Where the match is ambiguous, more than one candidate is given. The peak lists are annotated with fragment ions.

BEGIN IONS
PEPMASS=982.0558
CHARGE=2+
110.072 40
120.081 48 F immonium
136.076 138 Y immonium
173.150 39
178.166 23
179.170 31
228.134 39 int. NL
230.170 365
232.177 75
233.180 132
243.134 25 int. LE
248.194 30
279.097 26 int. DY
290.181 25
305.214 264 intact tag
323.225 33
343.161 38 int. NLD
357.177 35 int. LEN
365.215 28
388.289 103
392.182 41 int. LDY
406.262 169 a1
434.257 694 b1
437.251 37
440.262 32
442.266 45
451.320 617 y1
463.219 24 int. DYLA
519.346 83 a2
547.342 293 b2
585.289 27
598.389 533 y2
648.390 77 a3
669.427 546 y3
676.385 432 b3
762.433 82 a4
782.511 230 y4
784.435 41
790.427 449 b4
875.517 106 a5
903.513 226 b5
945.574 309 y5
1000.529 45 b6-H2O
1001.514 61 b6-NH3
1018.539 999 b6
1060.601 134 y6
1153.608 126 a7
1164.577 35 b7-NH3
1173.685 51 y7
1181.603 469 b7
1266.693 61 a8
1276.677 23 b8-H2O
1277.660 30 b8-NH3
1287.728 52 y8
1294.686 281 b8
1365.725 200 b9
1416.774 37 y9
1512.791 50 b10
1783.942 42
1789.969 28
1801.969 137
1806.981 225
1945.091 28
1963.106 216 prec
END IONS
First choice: (tmtpro)-ELENLDYLAFK(tmtpro) (confidence 0.99)
PTMs: a TMTpro tag on the N-terminus and a TMTpro tag on K11
Precursor mass error: +0.6 ppm
Explained intensity: 84%
Backbone bonds with an ion: 10 of 10
Protein: Catenin alpha-3 (CTNNA3, Q9UI47)
Position in protein: 180-190
Measured neutral mass: 1962.097 Da
Order taken from the database: none

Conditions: The biological material was derived from Homo sapiens. The study seeks molecular signatures of myocardial recovery (reverse remodeling) after left ventricular assist device support in heart failure. Paired pre- and post-LVAD myocardial samples from responders and non-responders, plus non-failing control hearts, were profiled by RNA-seq and TMT proteomics and phosphoproteomics, with follow-up in rodent cardiomyocytes and engineered heart tissues. The digesting enzyme was trypsin. Spectra from Q Exactive HF-X. Where isotope peaks gave a fragment's charge, it was converted to its singly charged m/z.